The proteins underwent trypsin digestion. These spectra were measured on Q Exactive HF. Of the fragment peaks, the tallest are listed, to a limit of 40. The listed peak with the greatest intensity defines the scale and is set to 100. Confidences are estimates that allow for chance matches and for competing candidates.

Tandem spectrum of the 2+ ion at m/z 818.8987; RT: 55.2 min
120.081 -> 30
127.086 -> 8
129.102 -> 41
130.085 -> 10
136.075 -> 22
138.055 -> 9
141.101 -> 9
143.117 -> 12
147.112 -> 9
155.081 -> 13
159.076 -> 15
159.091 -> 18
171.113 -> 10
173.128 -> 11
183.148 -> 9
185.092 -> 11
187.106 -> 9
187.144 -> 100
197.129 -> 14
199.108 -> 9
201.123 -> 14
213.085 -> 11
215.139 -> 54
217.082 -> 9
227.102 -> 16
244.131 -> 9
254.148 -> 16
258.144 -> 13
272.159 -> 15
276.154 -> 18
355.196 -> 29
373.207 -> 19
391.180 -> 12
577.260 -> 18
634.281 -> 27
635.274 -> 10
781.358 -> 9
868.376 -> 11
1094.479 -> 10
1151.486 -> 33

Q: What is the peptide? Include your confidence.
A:
#1 TLTGIGPESFGWDEK [95%]

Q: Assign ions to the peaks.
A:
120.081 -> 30 imm F
127.086 -> 8 internal GP-28
129.102 -> 41 y1-18
130.085 -> 10 y1-17
136.075 -> 22 none
138.055 -> 9 none
141.101 -> 9 none
143.117 -> 12 internal GI-28
147.112 -> 9 y1
155.081 -> 13 internal GP
159.076 -> 15 internal TG
159.091 -> 18 imm W
171.113 -> 10 internal GI
173.128 -> 11 none
183.148 -> 9 none
185.092 -> 11 none
187.106 -> 9 none
187.144 -> 100 a2
197.129 -> 14 b2-18
199.108 -> 9 internal PE-28
201.123 -> 14 none
213.085 -> 11 none
215.139 -> 54 b2
217.082 -> 9 internal ES
227.102 -> 16 internal PE
244.131 -> 9 none
254.148 -> 16 internal LTG-18
258.144 -> 13 y2-18
272.159 -> 15 internal LTG
276.154 -> 18 y2
355.196 -> 29 b4-18
373.207 -> 19 b4
391.180 -> 12 y3
577.260 -> 18 y4
634.281 -> 27 y5
635.274 -> 10 none
781.358 -> 9 none
868.376 -> 11 y7
1094.479 -> 10 y9
1151.486 -> 33 y10

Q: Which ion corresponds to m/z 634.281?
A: m/z 634.281, ion y5, the last 5 residues (GWDEK), charge 1+.

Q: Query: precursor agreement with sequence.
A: Taking 818.8963 as the calculated m/z, the error equals +2.9 ppm.

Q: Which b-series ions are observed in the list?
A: b2 and b4.